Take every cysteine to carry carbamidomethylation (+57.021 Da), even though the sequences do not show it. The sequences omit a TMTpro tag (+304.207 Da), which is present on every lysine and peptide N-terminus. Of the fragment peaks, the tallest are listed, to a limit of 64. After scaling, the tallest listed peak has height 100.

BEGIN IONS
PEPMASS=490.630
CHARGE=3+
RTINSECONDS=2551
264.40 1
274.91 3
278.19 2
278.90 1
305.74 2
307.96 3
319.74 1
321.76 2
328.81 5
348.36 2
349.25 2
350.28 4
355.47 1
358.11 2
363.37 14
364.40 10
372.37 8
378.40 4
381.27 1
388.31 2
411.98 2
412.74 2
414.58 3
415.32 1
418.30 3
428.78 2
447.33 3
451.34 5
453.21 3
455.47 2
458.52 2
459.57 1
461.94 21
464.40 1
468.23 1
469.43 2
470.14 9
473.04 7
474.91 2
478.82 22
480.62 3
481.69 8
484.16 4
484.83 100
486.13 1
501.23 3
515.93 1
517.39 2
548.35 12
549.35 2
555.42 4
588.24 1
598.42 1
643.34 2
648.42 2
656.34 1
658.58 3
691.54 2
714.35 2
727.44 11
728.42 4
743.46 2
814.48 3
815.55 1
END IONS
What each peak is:
727.44 y6
814.48 y7 +S
458.52 y8^2 +T
418.30 b1 +L
555.42 b2 +H
743.46 b4 +TS
372.37 b4^2
363.37 b4-H2O^2
484.83 prec-H2O^3
728.42 y6 isotope
815.55 y7 isotope
Best match: LHTSPLTQIR
Reliability: fairly high
Also possible: none close
Monoisotopic mass: 1468.8687 Da; Bond coverage: 4 of 9; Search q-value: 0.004; Protein's organism: Homo sapiens; Precursor neutral mass: 1468.868 Da; Order not fixed by the main ion series: P5-R10

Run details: Biological source: Homo sapiens. Sample details: material: cultured cells; health: pancreatic ductal adenocarcinoma (KRAS mutant); extract: total peptides (global proteome); multiplexed conditions: SCH772984 1 uM vs vehicle (DMSO), 1 h and 24 h; fraction: 15. The sample was digested using trypsin. Mass spectrometer: Orbitrap Fusion Lumos. Fragmentation method: CID. Fragment masses are of low resolution, good to about 0.5 m/z.